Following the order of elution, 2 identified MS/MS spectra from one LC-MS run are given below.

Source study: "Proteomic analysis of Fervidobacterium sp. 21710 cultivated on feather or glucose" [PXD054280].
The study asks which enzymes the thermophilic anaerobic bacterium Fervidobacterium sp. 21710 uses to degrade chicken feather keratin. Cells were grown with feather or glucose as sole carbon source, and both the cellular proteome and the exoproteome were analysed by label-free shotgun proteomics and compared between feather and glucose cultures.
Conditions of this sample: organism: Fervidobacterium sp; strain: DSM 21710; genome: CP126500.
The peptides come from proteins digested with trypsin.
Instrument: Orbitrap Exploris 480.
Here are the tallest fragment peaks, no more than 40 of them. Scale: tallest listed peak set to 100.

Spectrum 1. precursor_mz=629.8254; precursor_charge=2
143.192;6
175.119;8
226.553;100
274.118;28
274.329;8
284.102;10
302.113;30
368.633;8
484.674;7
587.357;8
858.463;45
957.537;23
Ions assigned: [(858.463, "y8"), (302.113, "b2"), (274.118, "a2"), (957.537, "y9"), (284.102, "b2-18"), (587.357, "y5"), (175.119, "y1")]
Top candidate: DWVGVDVDVVR (confidence 90%)
Chemical formula: C56H87N15O18
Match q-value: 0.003
Residues the ladder does not order: D1-W2, G4-D6, V7-V10

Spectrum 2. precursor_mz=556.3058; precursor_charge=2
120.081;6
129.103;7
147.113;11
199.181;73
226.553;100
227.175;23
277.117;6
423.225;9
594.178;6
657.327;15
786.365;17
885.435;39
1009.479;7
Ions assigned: [(199.181, "a2"), (885.435, "y7"), (227.175, "b2"), (786.365, "y6"), (657.327, "y5"), (147.113, "y1"), (423.225, "y3"), (129.103, "y1-18"), (120.081, "immonium F"), (277.117, "int FE")]
Top candidate: LIVESFFEK (confidence 98%)
Chemical formula: C54H82N10O15
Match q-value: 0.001
Residues the ladder does not order: S5-F6, F7-E8